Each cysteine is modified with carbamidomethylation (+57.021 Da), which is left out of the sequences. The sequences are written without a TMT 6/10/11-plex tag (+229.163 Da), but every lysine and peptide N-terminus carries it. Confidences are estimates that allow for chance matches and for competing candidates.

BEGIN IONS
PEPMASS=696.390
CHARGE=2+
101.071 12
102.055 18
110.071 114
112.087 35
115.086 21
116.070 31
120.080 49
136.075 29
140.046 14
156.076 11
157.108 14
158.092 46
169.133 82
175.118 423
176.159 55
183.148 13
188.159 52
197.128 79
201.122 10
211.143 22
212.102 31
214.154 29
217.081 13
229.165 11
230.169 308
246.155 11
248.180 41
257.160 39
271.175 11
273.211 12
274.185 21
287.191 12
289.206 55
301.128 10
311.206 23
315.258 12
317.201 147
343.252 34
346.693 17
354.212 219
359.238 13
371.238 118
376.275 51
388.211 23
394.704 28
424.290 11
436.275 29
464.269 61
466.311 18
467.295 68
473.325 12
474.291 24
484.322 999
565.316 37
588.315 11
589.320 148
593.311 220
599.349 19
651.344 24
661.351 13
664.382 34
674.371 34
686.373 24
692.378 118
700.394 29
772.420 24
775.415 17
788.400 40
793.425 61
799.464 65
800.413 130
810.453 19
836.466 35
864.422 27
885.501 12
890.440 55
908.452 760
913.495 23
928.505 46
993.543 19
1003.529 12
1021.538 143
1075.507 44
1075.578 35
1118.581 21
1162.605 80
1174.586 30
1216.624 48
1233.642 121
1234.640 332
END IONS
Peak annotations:
y1 +R: 175.12
y2 +V: 274.19
y3 +P: 371.24
y4 +L: 484.32
y5 +D: 599.35
y6 +T: 700.39
y7 +V: 799.46
y8 +E: 928.51
y9 +F: 1075.58
b1 +S: 317.20
b2 +F: 464.27
b3 +E: 593.31
b4 +V: 692.38
b5 +T: 793.43
b6 +D: 908.45
b7 +L: 1021.54
b8 +P: 1118.58
y1-18: 157.11
y1-17: 158.09
y2-17: 257.16
y3-17: 354.21
y4-18: 466.31
y4-17: 467.30
b4-18: 674.37
b5-18: 775.42
b6-18: 890.44
b7-18: 1003.53
a1: 289.21
a2: 436.28
a3: 565.32
a4: 664.38
a7: 993.54
internal-PV-28: 169.13
internal-LP-28: 183.15
internal-PV: 197.13
internal-VT: 201.12
internal-LP: 211.14
internal-TD: 217.08
E immonium: 102.06
R-17 immonium: 112.09
F immonium: 120.08
whole tag: 230.17
Ranking:
1) SFEVTDLPVR | 0.99
Mods: only the fixed ones | Matched intensity: 70% | Bonds covered: 9 of 9 | Taxon: Nematostella vectensis | Neutral mass: 1390.765 Da | Residues whose order the peaks leave open: none

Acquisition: Sample: Nematostella vectensis. Sample details: material: decellularized mesoglea (extracellular matrix). The peptides result from digestion with trypsin. Instrument = Q Exactive.